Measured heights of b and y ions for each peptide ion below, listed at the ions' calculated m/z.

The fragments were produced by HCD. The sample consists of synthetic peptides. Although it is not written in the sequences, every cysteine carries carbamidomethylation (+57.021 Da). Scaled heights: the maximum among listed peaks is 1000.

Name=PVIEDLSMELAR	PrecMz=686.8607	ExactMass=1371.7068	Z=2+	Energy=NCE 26
(175.119,69) "y1", (197.128,919) "b2", (246.156,67) "y2", (310.213,284) "b3", (359.240,82) "y3",
(439.255,188) "b4", (488.283,81) "y4", (554.282,211) "b5", (588.800,84) "y10++", (619.323,153) "y5",
(638.334,14) "y11++", (667.366,112) "b6", (706.355,415) "y6", (754.398,44) "b7", (819.439,238) "y7",
(885.439,12) "b8", (934.466,411) "y8", (1014.481,36) "b9", (1063.509,648) "y9", (1127.565,13) "b10",
(1176.593,1000) "y10", (1198.602,11) "b11", (1275.661,113) "y11"

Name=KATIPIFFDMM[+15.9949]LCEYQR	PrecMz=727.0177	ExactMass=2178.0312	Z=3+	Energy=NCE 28
(175.119,216) "y1", (200.139,30) "b2", (256.166,22) "b5++", (301.187,17) "b3", (303.178,159) "y2",
(378.161,104) "y5++", (414.271,464) "b4", (434.703,101) "y6++", (466.241,294) "y3", (508.220,96) "y7++",
(511.324,27) "b5", (517.289,68) "b9++", (573.741,70) "y8++", (582.810,29) "b10++", (595.283,386) "y4",
(624.408,247) "b6", (656.327,82) "b11++", (755.314,1000) "y5", (771.476,276) "b7", (868.398,723) "y6",
(883.391,128) "y13++", (918.545,24) "b8", (1015.434,246) "y7", (1033.572,419) "b9", (1146.474,59) "y8",
(1164.612,190) "b10", (1261.501,92) "y9", (1311.648,91) "b11", (1408.569,31) "y10", (1424.732,22) "b12"

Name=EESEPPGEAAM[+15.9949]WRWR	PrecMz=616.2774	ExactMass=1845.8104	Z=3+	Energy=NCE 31
(175.119,33) "y1", (259.092,79) "b2", (346.124,20) "b3", (361.198,13) "y2", (461.229,6) "y6++",
(475.167,10) "b4", (496.748,38) "y7++", (561.269,10) "y8++", (589.780,53) "y9++", (638.306,375) "y10++",
(686.833,1000) "y11++", (751.354,46) "y12++", (794.870,227) "y13++"

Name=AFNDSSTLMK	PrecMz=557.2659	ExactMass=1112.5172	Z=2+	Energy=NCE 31
(147.113,95) "y1", (219.113,242) "b2", (278.153,113) "y2", (333.156,23) "b3", (391.237,67) "y3",
(448.183,8) "b4", (492.285,74) "y4", (579.317,120) "y5", (666.349,278) "y6", (781.376,335) "y7",
(895.419,1000) "y8", (1042.487,25) "y9"

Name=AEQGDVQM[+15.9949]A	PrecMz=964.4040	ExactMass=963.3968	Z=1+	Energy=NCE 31
(201.087,271) "b2", (237.090,811) "y2", (329.146,375) "b3", (365.149,1000) "y3", (386.167,112) "b4",
(464.217,278) "y4", (501.194,786) "b5", (600.262,598) "b6", (636.266,230) "y6", (728.321,308) "b7",
(764.324,170) "y7", (875.356,124) "b8"

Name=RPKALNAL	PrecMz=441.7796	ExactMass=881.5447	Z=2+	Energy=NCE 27
(132.102,576) "y1", (203.139,686) "y2", (254.161,432) "b2", (283.692,90) "b5++", (317.182,116) "y3",
(340.714,254) "b6++", (376.232,1000) "b7++", (382.256,161) "b3", (430.266,19) "y4", (453.293,267) "b4",
(501.303,21) "y5", (566.377,759) "b5", (629.398,51) "y6", (680.420,921) "b6", (726.451,112) "y7",
(751.457,500) "b7"

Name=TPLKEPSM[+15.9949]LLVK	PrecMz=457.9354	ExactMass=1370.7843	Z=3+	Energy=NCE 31
(147.113,685) "y1", (180.136,8) "y3++", (199.108,240) "b2", (220.647,15) "b4++", (236.678,10) "y4++",
(246.181,376) "y2", (312.192,59) "b3", (333.695,14) "b6++", (359.265,235) "y3", (377.211,28) "b7++",
(402.238,190) "y7++", (440.287,54) "b4", (450.728,83) "b8++", (466.760,29) "y8++", (472.349,335) "y4",
(507.270,160) "b9++", (530.807,483) "y9++", (563.812,18) "b10++", (569.329,108) "b5", (587.349,441) "y10++",
(619.385,186) "y5", (635.876,284) "y11++", (706.417,156) "y6", (753.414,27) "b7", (803.470,1000) "y7",
(900.450,58) "b8", (932.512,510) "y8", (1013.534,56) "b9", (1060.607,149) "y9", (1173.691,11) "y10"